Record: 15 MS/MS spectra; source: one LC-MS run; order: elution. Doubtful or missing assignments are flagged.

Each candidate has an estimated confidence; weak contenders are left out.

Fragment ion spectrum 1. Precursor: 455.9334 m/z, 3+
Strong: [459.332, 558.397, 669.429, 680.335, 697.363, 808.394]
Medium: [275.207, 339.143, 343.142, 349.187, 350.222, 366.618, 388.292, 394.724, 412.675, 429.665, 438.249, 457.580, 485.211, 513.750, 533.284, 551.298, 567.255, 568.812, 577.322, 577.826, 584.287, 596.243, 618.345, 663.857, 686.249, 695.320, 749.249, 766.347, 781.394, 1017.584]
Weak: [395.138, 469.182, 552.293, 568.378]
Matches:
1. IVHSNEQVAIKK, tentative
2. LVHSNEQVAIKK, tentative
The sequence fits with Ile and with Leu.
Assigned peaks under the best match:
275.207: y2
339.143: internal-HSN
350.222: b3
388.292: y3
459.332: y4
533.284: b5-H2O
551.298: b5
558.397: y5
568.812: y10-NH3(2+)
577.322: y10(2+)
618.345: y11-NH3(2+)
669.429: y6-NH3
680.335: b6
808.394: b7

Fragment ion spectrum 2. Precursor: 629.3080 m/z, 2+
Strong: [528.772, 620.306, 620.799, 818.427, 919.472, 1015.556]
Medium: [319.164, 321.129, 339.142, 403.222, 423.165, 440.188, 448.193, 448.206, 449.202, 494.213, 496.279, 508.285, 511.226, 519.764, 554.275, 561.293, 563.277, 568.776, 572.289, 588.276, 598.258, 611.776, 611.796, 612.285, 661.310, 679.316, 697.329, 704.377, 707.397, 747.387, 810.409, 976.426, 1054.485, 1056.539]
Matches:
1. NSHTASVLEDGK, firm
Modified residues: none
Assigned peaks:
319.164: y3
321.129: b3-H2O
339.142: b3
423.165: b4-NH3
440.188: b4
448.206: y4
511.226: b5
519.764: y10-H2O(2+)
528.772: y10(2+)
561.293: y5
563.277: y11-H2O(2+)
572.289: y11(2+)
598.258: b6
620.306: precursor-H2O(2+)
620.799: precursor-NH3(2+)
679.316: b7-H2O
697.329: b7
747.387: y7
810.409: b8
818.427: y8
919.472: y9
1054.485: b10
1056.539: y10

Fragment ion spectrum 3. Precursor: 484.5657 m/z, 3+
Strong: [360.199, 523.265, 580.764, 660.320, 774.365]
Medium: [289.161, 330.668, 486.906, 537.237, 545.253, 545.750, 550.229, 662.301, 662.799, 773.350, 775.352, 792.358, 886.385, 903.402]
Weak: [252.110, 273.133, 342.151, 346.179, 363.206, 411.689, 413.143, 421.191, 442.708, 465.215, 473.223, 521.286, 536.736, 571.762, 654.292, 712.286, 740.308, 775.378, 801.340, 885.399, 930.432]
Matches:
1. KYAWENHYAGGR, firm
Modified residues: none
Assigned peaks:
252.110: internal-NH
289.161: y3
330.668: y6(2+)
346.179: b3-NH3
360.199: y4
363.206: b3
465.215: b7(2+)
523.265: y5
536.736: y9-NH3(2+)
545.253: y9(2+)
550.229: internal-YAWE
571.762: y10-H2O(2+)
580.764: y10(2+)
660.320: y6
662.301: y11(2+)
662.799: y11(2+) M+1
774.365: y7
775.352: b6-NH3
792.358: b6
885.399: y8-H2O
886.385: y8-NH3
903.402: y8

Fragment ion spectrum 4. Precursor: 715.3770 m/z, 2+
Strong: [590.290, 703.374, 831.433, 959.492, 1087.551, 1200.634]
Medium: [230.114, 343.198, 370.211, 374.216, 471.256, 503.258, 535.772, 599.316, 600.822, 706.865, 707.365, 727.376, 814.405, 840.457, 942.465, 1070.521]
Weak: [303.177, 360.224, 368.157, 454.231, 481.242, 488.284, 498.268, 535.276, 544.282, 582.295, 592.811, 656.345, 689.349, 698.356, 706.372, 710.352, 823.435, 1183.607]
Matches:
1. TQLQQQLSEAQR, firm
Modified residues: none
Assigned peaks:
230.114: b2
303.177: y2
343.198: b3
370.211: internal-QLQ
374.216: y3
454.231: b4-NH3
471.256: b4
498.268: internal-QLQQ
503.258: y4
535.276: y9-H2O(2+)
544.282: y9(2+)
582.295: b5-NH3
590.290: y5
599.316: b5
600.822: y10(2+)
703.374: y6
706.372: precursor-H2O(2+)
706.865: precursor-NH3(2+)
707.365: precursor-NH3(2+) M+1
710.352: b6-NH3
727.376: b6
814.405: y7-NH3
823.435: b7-NH3
831.433: y7
840.457: b7
942.465: y8-NH3
959.492: y8
1070.521: y9-NH3
1087.551: y9
1183.607: y10-NH3
1200.634: y10

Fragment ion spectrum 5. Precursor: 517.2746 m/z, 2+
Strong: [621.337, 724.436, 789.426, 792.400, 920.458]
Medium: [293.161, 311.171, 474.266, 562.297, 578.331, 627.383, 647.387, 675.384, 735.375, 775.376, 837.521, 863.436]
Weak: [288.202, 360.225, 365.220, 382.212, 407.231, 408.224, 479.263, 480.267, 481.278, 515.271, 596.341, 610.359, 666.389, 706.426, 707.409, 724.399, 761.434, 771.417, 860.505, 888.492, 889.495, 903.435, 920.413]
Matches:
1. IGAGNFGEIR, firm
Modified residues: none
Assigned peaks:
288.202: y2
311.171: y5(2+)
474.266: y4
621.337: y5
735.375: y6
775.376: y7-NH3
792.400: y7
863.436: y8
903.435: y9-NH3
920.458: y9

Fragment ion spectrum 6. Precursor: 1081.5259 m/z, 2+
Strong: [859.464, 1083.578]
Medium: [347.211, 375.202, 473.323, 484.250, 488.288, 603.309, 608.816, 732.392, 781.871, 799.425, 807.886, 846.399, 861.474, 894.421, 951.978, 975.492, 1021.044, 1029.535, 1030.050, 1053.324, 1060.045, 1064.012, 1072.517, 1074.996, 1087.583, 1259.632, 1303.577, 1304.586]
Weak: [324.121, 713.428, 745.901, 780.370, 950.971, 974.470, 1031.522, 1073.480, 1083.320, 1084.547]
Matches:
1. NFLLDQDDNIDQEEAVKR, good
Modified residues: none
Assigned peaks:
347.211: a3
375.202: b3
473.323: y4
488.288: b4
603.309: b5
780.370: y13(2+)
846.399: b7
859.464: y7
894.421: y15(2+)
950.971: y16(2+)
1072.517: precursor-H2O(2+)
1087.583: y9
1303.577: b11
1304.586: b11 M+1

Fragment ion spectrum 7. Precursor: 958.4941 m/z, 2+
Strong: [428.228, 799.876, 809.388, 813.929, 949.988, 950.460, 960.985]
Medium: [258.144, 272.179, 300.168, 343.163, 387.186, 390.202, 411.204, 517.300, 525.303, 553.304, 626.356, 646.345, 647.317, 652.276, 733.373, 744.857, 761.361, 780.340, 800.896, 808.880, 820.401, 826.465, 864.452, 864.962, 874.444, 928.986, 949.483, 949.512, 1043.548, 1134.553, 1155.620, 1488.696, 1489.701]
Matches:
1. SSTPIADKEIINWANEK, good
Modified residues: none
Assigned peaks:
258.144: y2-H2O
390.202: y3
525.303: internal-PIADK
647.317: y5
761.361: y6
874.444: y7
949.483: precursor-H2O(2+)
949.988: precursor-NH3(2+)
1155.620: b11

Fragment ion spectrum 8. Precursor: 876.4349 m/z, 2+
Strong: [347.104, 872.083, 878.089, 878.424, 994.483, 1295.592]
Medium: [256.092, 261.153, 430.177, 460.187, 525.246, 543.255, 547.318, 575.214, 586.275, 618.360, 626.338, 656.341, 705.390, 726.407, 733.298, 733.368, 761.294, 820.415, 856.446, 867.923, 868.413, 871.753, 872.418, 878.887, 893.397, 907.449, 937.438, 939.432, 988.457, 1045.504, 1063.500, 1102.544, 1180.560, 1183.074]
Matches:
1. RNNQIVMEMDFINK, tentative
Assigned peaks:
261.153: y2
626.338: b5
856.446: b7
867.923: precursor-NH3(2+)
878.424: y7-H2O

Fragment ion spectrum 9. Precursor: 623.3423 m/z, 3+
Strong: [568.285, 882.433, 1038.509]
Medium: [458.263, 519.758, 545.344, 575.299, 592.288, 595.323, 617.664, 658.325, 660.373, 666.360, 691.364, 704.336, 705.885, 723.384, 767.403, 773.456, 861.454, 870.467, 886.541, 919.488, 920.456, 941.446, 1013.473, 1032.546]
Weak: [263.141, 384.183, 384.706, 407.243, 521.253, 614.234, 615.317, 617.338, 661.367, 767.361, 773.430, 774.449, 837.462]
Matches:
1. KPFLFDGNLLHQPVDK, good
Modified residues: none
Assigned peaks:
458.263: y4
617.338: precursor-H2O(3+)
617.664: precursor-NH3(3+)
705.885: b12(2+)
723.384: y6
861.454: b15(2+)
870.467: y15(2+)
1032.546: b9

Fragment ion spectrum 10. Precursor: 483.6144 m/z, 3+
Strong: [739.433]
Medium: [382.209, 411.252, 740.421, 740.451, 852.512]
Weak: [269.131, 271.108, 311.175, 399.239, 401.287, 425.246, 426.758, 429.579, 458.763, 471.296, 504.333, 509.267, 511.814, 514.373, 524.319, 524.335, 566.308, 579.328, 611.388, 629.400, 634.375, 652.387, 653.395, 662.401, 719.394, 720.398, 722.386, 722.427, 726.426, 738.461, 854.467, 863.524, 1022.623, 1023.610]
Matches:
1. AGNALGLLSQIHVR, good
Modified residues: none
Assigned peaks:
411.252: y3
426.758: y7(2+)
511.814: y9(2+)
524.335: y4
579.328: b7-H2O
652.387: y5
722.386: y6-NH3
739.433: y6
852.512: y7
1022.623: y9

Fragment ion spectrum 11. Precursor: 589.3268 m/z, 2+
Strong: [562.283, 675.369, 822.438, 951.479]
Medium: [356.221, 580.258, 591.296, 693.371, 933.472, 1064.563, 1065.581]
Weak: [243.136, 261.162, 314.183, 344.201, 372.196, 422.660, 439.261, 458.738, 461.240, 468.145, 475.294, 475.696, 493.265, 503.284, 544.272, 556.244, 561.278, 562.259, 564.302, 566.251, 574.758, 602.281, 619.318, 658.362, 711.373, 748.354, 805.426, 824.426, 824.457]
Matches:
1. LLEFLTEQGK, firm
Modified residues: none
Assigned peaks:
243.136: internal-LE
261.162: internal-FL
314.183: y3-H2O
356.221: b3
461.240: y4
475.294: a4
503.284: b4
544.272: y5-H2O
562.283: y5
675.369: y6
822.438: y7
933.472: y8-H2O
951.479: y8
1064.563: y9

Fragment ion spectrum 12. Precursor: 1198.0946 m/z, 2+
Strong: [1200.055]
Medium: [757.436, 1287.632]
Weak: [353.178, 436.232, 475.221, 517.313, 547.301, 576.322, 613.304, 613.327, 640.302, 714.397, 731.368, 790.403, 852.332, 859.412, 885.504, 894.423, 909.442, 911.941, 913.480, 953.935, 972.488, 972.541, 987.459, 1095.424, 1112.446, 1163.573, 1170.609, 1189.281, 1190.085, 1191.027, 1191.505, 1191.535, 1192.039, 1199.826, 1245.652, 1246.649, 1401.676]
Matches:
1. EATSTQLQQYC[+57.0215]LSQPIC[+57.0215]IVR, good
Modified residues: carbamidomethylation on C11 and carbamidomethylation on C17
Assigned peaks:
547.301: y4
731.368: b7
757.436: y6
859.412: b8
885.504: y7
972.541: y8
987.459: b9
1245.652: y10
1246.649: y10 M+1

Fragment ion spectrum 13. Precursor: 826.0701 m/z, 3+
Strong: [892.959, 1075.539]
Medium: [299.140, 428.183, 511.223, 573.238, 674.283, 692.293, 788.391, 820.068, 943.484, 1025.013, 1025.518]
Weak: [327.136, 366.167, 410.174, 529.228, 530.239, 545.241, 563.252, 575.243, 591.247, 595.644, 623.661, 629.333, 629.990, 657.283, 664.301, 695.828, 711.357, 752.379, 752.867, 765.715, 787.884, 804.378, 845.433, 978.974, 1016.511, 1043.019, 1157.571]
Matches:
1. YYTYTPLALFC[+57.0215]PDSLRPDGAR, good
Modified residues: carbamidomethylation on C11
Assigned peaks:
299.140: a2
327.136: b2
366.167: internal-TYT
410.174: b3-H2O
428.183: b3
529.228: internal-YTYT
563.252: a4
573.238: b4-H2O
591.247: b4
664.301: a5
674.283: b5-H2O
692.293: b5
695.828: y12(2+)
752.379: y13(2+)
787.884: y14(2+)
820.068: precursor-H2O(3+)
892.959: y16(2+)
943.484: y17(2+)
1016.511: y18-NH3(2+)
1025.013: y18(2+)
1025.518: y18(2+) M+1
1075.539: y19(2+)

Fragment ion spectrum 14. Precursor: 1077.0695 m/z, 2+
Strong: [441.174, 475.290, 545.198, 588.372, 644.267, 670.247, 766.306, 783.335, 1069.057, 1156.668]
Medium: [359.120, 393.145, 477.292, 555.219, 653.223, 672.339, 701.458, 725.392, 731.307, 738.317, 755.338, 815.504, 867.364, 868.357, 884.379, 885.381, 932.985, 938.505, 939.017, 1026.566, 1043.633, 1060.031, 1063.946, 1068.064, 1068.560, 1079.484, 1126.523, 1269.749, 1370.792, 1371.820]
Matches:
1. NYYNDITLNNLNLINTLK, firm
Modified residues: none
Assigned peaks:
441.174: b3
475.290: y4
555.219: b4
588.372: y5
653.223: b5-NH3
670.247: b5
701.458: y6
755.338: a6
766.306: b6-NH3
783.335: b6
815.504: y7
867.364: b7-NH3
884.379: b7
938.505: y16(2+)
1068.064: precursor-H2O(2+)
1068.560: precursor-NH3(2+)
1069.057: precursor-NH3(2+) M+1
1156.668: y10
1269.749: y11
1370.792: y12

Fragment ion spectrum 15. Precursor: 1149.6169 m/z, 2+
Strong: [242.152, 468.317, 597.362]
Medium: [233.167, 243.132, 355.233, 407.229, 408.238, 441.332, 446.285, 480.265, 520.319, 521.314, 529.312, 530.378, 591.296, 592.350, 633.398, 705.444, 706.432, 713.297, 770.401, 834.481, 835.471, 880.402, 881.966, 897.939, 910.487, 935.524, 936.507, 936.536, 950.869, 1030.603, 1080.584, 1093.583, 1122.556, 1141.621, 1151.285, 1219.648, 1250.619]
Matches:
1. IALFFIETLQSC[+57.0215]GGQIIYPK, good
Modified residues: carbamidomethylation on C12
Assigned peaks:
355.233: internal-QII
407.229: y3
520.319: y4
521.314: internal-LFFI
592.350: b5
633.398: y5
834.481: b7
935.524: b8
1030.603: b9-H2O
1122.556: y10
1250.619: y11

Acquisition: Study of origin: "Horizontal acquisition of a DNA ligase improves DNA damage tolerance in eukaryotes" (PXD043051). The sample comes from Adineta vaga. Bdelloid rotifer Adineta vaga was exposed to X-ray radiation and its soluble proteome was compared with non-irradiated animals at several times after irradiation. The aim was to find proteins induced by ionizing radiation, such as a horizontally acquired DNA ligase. The sample: material: whole animal soluble protein extract. The peptides result from digestion with trypsin. The mass spectrometer used for acquisition was timsTOF Pro.